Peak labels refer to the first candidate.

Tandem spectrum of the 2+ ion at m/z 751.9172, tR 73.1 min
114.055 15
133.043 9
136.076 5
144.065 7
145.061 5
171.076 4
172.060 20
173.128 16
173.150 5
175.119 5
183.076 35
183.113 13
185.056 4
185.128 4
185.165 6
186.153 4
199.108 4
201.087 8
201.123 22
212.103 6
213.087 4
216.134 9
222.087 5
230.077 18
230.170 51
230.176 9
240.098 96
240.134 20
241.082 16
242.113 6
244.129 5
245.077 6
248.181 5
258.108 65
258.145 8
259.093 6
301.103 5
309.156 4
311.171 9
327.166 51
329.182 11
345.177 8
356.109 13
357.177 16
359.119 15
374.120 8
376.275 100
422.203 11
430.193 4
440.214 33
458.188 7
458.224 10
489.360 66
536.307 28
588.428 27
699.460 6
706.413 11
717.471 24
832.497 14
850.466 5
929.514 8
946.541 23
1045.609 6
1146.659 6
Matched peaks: 376.275 = y1 +K(tmt); 489.360 = y2 +I; 588.428 = y3 +V; 717.471 = y4 +E; 832.497 = y5 +D; 946.541 = y6 +N; 1045.609 = y7 +V; 1146.659 = y8 +T; 114.055 = b1 +(ac)-A; 201.087 = b2 +S; 258.108 = b3 +G; 357.177 = b4 +V; 458.224 = b5 +T; 699.460 = y4-H2O; 929.514 = y6-NH3; 183.076 = b2-H2O; 240.098 = b3-H2O; 440.214 = b5-H2O; 329.182 = a4; 145.061 = int. SG; 173.128 = int. VT-CO; 183.113 = int. VT-H2O; 201.123 = int. VT; 230.077 = int. ND; 240.134 = int. GVT-H2O; 244.129 = int. SGV; 245.077 = int. DE; 258.145 = int. GVT; 345.177 = int. SGVT; 359.119 = int. NDE; 430.193 = int. TVND; 458.188 = int. VNDE; 230.170 = cleaved tag
Assignment: (ac)-ASGVTVNDEVIK(tmt), probability 0.99
Mods: acetylation on the N-terminus and a TMT 6/10/11-plex tag on K12; Calculated mass: 1501.8191 Da; Share of listed intensity explained: 73%; Backbone bonds with an ion: 11 of 11; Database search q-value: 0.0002; Protein: Cofilin-2 (CFL2, Q9Y281); Observed mass: 1501.820 Da

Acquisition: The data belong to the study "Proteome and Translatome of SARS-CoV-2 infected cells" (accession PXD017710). Species sampled: Homo sapiens. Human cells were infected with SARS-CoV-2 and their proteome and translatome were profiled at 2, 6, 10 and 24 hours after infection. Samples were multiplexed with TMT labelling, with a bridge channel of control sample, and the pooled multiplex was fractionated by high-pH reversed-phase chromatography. The sample: run type: fraction series; material: cells; fraction: 1. The enzyme used for digestion was trypsin. Mass spectrometer Q Exactive HF, fragmentation HCD.